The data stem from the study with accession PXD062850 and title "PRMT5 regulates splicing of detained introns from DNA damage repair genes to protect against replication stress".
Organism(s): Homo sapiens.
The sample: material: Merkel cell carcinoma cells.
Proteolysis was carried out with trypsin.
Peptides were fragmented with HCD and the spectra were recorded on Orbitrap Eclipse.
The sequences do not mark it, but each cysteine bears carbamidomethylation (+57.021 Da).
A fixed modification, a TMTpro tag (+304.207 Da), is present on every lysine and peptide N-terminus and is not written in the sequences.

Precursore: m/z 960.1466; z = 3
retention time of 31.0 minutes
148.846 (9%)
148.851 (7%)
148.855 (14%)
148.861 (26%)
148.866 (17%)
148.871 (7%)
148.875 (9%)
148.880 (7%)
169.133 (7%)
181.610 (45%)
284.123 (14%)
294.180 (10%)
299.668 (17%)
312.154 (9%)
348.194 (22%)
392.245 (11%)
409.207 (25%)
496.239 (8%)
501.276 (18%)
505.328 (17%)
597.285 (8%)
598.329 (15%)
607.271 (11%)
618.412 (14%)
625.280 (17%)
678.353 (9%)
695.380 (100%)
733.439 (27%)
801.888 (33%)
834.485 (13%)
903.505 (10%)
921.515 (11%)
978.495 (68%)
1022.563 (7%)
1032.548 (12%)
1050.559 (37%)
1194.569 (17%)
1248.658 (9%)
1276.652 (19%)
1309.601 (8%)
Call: SLLDTSEPEPPVDSEPGEPPPASAR, 99%
Theoretical neutral mass: 2877.4205 Da | Precursor error: -0.9 ppm | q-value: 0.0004 | Source protein: RNA-binding protein FXR2 (FXR2, P51116) | Species: Homo sapiens | Precursor neutral mass: 2877.418 Da | Specificity: one end was not made by the enzyme
Fragment assignments:
ion	m/z
y5+	501.28
y6+	598.33
y6++	299.67
y7+	695.38
y7++	348.19
y10+	978.50
y12+	1194.57
y13+	1309.60
y16++	801.89
b1+	392.25
b2+	505.33
b3+	618.41
b4+	733.44
b5+	834.49
b6+	921.52
b7+	1050.56
b9+	1276.65
y7-NH3+	678.35
b6-H2O+	903.51
b7-H2O+	1032.55
a7+	1022.56
a9+	1248.66
internal EPG	284.12
internal PPV	294.18
internal PVD	312.15
internal PPVD	409.21
internal PPVDS	496.24
internal PPVDSE	625.28